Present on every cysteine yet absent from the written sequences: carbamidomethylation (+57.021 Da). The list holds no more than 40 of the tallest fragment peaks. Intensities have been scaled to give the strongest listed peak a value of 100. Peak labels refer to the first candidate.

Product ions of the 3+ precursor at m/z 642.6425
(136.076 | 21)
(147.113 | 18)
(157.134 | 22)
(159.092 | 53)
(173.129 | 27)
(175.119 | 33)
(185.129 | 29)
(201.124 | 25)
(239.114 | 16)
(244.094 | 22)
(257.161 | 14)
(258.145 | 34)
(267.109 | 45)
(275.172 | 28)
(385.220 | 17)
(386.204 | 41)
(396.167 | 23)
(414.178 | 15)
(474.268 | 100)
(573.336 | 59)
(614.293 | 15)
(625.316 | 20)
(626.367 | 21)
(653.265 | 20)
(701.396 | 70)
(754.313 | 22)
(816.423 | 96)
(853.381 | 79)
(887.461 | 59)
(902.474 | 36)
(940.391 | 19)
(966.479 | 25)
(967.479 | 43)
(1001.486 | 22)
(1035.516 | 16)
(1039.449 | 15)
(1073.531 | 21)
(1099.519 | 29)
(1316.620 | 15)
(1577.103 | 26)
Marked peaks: 147.11: y1 | 159.09: W immonium | 173.13: a2 | 201.12: b2 | 244.09: int NE | 257.16: y2-H2O | 258.15: y2-NH3 | 275.17: y2 | 385.22: y3-H2O | 386.20: b4 | 474.27: y4 | 573.34: y5 | 701.40: y7 | 816.42: y8 | 853.38: b8 | 887.46: y9 | 1073.53: y10 | 1316.62: y12
Rank 1: VTNASHNEWADGAVAQQK
How sure: confident
Modified residues: none
Molecular formula: C81H124N26O29
Theoretical neutral mass: 1924.9028 Da
Intensity explained: 59%
Cleavages seen: 11 of 17
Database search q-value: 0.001
Neutral mass: 1924.906 Da
Termini: one end was not made by the enzyme

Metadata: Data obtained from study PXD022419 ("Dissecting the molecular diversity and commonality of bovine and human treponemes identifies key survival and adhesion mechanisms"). The proteins were cleaved with trypsin. The data come from Q Exactive.